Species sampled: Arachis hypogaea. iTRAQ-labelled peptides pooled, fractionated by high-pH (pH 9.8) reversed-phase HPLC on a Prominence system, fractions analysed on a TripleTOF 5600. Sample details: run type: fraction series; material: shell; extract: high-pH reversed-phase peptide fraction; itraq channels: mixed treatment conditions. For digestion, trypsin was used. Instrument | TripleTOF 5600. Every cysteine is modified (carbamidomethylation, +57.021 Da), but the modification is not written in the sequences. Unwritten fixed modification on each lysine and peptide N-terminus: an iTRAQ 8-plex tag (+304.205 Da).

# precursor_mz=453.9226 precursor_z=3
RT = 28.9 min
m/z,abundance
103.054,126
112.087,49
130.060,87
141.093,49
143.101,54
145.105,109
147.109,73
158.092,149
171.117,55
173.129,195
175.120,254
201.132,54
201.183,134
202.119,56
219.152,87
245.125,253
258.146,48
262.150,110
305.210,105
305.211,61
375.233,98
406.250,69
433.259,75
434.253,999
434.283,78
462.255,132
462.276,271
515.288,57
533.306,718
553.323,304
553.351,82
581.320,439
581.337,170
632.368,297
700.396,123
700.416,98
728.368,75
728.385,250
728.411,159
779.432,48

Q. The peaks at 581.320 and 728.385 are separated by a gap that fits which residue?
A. A difference of 147.065 is observed; it matches phenylalanine (F), residue mass 147.068.

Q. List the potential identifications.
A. EFFVASISR
Certainty: 0.99
Not ruled out: none found

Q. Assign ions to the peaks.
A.
m/z 112.09: imm R-NH3
m/z 158.09: y1-NH3
m/z 175.12: y1
m/z 245.13: y2-NH3
m/z 258.15: y5-H2O(2+)
m/z 262.15: y2
m/z 305.21: intact tag
m/z 375.23: y3
m/z 434.25: b1
m/z 515.29: y5-H2O
m/z 533.31: y5
m/z 553.32: a2
m/z 581.32: b2
m/z 632.37: y6
m/z 700.40: a3
m/z 728.39: b3
m/z 779.43: y7

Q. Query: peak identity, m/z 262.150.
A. m/z 262.150 represents y2, namely the last 2 residues (SR), charge 1+.

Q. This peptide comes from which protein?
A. Importin N-terminal domain-containing protein (Ahy_A06g027687, A0A445CPG8), residues 932 to 940 (shared; other genes: 1).

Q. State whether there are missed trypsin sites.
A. Missed sites: 0.

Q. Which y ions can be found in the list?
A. y1, y2, y3, y5, y6 and y7.